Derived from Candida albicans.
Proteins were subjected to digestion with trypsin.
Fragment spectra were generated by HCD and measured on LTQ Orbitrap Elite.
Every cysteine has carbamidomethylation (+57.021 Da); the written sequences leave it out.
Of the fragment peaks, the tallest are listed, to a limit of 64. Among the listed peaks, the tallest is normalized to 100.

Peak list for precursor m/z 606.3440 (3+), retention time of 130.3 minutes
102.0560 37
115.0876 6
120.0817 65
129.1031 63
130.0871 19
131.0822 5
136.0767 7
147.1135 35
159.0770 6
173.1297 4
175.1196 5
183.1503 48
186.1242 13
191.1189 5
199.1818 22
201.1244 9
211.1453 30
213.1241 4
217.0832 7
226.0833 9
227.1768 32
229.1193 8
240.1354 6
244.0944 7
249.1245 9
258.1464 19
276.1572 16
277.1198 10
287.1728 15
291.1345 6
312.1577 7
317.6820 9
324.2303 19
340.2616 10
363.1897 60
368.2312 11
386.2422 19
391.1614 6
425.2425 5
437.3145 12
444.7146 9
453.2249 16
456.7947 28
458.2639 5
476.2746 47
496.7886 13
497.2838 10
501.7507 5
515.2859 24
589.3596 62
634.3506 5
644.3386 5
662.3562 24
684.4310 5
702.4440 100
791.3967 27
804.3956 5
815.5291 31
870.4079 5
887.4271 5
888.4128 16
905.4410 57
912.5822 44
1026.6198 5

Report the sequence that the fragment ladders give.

The neutral mass of the precursor (m/z 606.3440, 3+) is 1816.010 Da.

y ions, from the C-terminus, starting at water plus a proton (19.018):
y1 147.1135: +128.0957 = K
y2 276.1572: +129.0437 = E
y3 363.1897: +87.0325 = S
y4 476.2746: +113.0849 = L/I
y5 589.3596: +113.0850 = L/I
y6 702.4440: +113.0844 = L/I
y7 815.5291: +113.0851 = L/I
y8 912.5822: +97.0531 = P
y9 1026.6198: +114.0376 = N
Last y ion to MH+: 790.40 = a gap (residues unknown)

b ions in order from the N-terminus, measured from a proton (1.007):
b2 159.0770: +158.0697 = possibly A + S, or G + T
b3 287.1728: +128.0958 = K
b4 386.2422: +99.0694 = V
b5 515.2859: +129.0437 = E
b6 662.3562: +147.0703 = F
b7 791.3967: +129.0405 = E
b8 905.4410: +114.0443 = N

Result: (158.0697 Da)KVEFENPLLLLSEK, incomplete where a mass is shown. L is written for L/I.

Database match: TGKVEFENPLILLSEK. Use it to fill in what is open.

158.0697 Da is TG, whose residues add up to 158.069.
Its calculated mass is 1815.998 Da, and the precursor gives 1816.010.

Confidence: 99%
Peak identities: 102.0560 = E immonium | 120.0817 = F immonium | 129.1031 = y1-H2O | 130.0871 = y1-NH3 | 131.0822 = a2 | 147.1135 = y1 | 159.0770 = b2 | 173.1297 = int. LS-CO | 183.1503 = int. PL-CO | 186.1242 = int. GK | 199.1818 = int. LI-CO | 201.1244 = int. LS | 211.1453 = int. PL | 217.0832 = int. SE | 226.0833 = int. EN-H2O | 227.1768 = int. LI | 229.1193 = int. VE | 244.0944 = int. EN | 249.1245 = int. EF-CO | 258.1464 = b5 2+ | 276.1572 = y2 | 277.1198 = int. EF | 287.1728 = b3 | 324.2303 = int. PLI | 340.2616 = int. LIL | 363.1897 = y3 | 368.2312 = b4-H2O | 386.2422 = b4 | 391.1614 = int. FEN | 437.3145 = int. PLIL | 444.7146 = b8-NH3 2+ | 453.2249 = b8 2+ | 456.7947 = y8 2+ | 458.2639 = y4-H2O | 476.2746 = y4 | 501.7507 = b9 2+ | 515.2859 = b5 | 589.3596 = y5 | 644.3386 = b6-H2O | 662.3562 = b6 | 684.4310 = y6-H2O | 702.4440 = y6 | 791.3967 = b7 | 815.5291 = y7 | 887.4271 = b8-H2O | 888.4128 = b8-NH3 | 905.4410 = b8 | 912.5822 = y8 | 1026.6198 = y9